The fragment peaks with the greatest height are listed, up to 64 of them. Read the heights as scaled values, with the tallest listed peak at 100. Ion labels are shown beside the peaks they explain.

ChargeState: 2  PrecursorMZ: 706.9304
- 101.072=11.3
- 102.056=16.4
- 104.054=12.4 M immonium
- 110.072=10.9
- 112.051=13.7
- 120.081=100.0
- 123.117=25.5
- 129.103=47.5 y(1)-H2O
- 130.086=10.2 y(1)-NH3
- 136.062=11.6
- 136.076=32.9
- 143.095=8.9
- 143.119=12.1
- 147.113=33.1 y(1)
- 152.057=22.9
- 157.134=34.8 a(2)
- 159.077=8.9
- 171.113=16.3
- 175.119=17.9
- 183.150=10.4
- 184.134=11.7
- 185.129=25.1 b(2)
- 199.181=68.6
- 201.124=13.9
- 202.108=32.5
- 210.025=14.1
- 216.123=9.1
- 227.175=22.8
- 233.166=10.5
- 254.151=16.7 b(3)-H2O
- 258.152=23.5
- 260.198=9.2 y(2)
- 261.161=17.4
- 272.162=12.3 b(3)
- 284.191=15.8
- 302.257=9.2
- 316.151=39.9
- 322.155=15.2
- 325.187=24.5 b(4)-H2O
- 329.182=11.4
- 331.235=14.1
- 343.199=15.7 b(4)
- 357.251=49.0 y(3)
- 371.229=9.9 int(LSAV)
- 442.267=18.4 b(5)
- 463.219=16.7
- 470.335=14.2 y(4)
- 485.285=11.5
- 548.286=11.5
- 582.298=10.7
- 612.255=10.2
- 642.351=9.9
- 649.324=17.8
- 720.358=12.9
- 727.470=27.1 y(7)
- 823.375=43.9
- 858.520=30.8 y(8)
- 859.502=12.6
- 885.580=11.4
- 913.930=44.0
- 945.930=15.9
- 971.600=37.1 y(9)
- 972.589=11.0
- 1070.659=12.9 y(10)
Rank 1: ALSAVLMGVTLPLK
Match probability: 0.99
Modified residues: none; Elemental formula: C65H117N15O17S; Calculated monoisotopic mass: 1411.8473 Da; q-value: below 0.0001; Species: Ectocarpus siliculosus; Precursor neutral mass: 1411.846 Da

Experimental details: The sample was obtained from Ectocarpus siliculosus. Sample details: strain: Ec32; material: histones from isolated nuclei; extract: acid-extracted histones, SDS-PAGE gel band, protease digest. The peptides come from proteins digested with trypsin. Recorded with HCD fragmentation (instrument: Q Exactive HF-X).